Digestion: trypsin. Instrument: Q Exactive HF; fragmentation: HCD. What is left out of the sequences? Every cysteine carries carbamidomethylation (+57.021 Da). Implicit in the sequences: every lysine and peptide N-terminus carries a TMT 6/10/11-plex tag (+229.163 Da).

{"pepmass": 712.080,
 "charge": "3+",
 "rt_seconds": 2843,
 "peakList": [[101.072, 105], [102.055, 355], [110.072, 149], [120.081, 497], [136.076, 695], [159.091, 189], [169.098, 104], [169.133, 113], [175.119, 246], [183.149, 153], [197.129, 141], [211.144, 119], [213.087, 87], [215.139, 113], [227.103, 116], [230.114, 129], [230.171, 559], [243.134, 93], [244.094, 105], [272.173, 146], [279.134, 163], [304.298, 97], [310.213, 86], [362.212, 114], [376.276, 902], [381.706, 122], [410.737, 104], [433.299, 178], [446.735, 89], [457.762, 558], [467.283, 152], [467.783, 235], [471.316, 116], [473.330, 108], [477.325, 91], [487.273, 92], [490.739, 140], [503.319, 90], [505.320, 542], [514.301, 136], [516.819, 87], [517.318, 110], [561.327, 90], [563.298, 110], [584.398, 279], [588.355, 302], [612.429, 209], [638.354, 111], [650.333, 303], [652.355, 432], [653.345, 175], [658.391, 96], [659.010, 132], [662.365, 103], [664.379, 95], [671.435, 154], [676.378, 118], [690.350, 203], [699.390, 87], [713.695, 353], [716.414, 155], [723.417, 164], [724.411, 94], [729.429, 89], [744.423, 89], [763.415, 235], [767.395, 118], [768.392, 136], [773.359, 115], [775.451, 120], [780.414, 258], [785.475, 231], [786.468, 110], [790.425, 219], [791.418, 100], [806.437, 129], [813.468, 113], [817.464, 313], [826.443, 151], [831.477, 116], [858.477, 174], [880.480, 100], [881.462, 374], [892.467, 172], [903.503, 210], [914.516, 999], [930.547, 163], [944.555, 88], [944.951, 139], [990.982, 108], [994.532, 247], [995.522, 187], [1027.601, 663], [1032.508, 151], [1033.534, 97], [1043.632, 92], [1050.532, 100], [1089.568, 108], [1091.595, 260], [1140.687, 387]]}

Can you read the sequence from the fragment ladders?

Precursor: m/z 712.080; charge: 3+; neutral mass: 2133.218 Da.

y series, read from the C-terminus, beginning at water plus a proton (19.018):
y1 376.276: +357.258 = K(+229.16)
y2 505.320: +129.044 = E
y3 652.355: +147.035 = M(+15.99)
y4 780.414: +128.059 = Q
y5 881.462: +101.048 = T
The whole peptide (MH+) lies 1252.76 above the last y ion, matching unidentified residues

b ladder, starting at 1.007 for a proton, read from the N-terminus:
b2 471.316: +470.309 = a gap consistent with L/I + Q, after taking off the terminal +229.16
b3 584.398: +113.082 = L/I
b4 671.435: +87.037 = S
b5 785.475: +114.040 = N
b6 914.516: +129.041 = E
b7 1027.601: +113.085 = L/I
b8 1140.687: +113.086 = L/I

Given the precursor mass, the b ion at 1140.687 and the y ion at 881.462 break bonds that are 113.08 apart: L/I

The steps fix [470.309]LSNELLLTQM[+15.9949]EK, where a mass stands for residues that they leave open. Each L may be isoleucine.

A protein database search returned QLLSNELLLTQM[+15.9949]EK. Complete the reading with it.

470.309 Da is [+229.1629]-QL, whose residues add up to 470.306.
The peptide's calculated mass is 2133.212 Da.

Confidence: 99%
Ions assigned: 101.072 [imm. Q], 102.055 [imm. E], 230.171 [tag ion], 376.276 [y1], 381.706 [y4-H2O(2+)], 471.316 [b2], 505.320 [y2], 584.398 [b3], 588.355 [y3-CH4SO], 652.355 [y3], 671.435 [b4], 716.414 [y4-CH4SO], 780.414 [y4], 785.475 [b5], 817.464 [y5-CH4SO], 881.462 [y5], 914.516 [b6], 930.547 [y6-CH4SO], 1027.601 [b7], 1043.632 [y7-CH4SO], 1140.687 [b8]